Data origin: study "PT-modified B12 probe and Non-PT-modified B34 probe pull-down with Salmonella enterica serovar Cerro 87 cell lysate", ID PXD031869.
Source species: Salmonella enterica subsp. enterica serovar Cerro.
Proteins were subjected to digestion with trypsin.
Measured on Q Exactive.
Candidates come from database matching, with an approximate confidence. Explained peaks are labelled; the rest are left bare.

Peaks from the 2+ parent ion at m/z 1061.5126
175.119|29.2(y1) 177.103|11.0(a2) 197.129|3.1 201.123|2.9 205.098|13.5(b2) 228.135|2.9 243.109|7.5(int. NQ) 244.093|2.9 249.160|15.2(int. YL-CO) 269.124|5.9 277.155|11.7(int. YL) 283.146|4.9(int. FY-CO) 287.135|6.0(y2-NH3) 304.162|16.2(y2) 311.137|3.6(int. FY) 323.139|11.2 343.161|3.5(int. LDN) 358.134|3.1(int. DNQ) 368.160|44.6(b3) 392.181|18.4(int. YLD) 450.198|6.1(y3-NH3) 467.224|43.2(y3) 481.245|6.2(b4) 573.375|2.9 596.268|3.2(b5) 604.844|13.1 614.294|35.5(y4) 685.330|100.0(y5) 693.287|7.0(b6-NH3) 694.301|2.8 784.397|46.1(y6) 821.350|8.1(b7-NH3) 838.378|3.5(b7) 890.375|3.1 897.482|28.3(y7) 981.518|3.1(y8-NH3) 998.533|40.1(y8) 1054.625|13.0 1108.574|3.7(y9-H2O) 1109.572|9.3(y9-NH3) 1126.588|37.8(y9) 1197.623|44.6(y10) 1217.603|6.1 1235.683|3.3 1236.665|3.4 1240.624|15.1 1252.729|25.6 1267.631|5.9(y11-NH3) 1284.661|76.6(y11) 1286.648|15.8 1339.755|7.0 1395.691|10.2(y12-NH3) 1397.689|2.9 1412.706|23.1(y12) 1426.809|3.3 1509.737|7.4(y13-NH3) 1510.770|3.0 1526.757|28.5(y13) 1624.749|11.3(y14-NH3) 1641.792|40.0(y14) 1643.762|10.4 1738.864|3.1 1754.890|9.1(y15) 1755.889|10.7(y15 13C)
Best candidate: GFYLDNQSAQTLVAFYER
Confidence in the match: 0.99
Lower-ranked matches: -
Modified residues: none
Molecular formula: C97H140N24O30
Mass error: -2.9 ppm
Bond coverage: 16 of 17
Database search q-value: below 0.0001
From protein: DNA phosphorothioation protein DptG (dptG, E2D682)
Residues: 403-420
Protein's organism: Salmonella enterica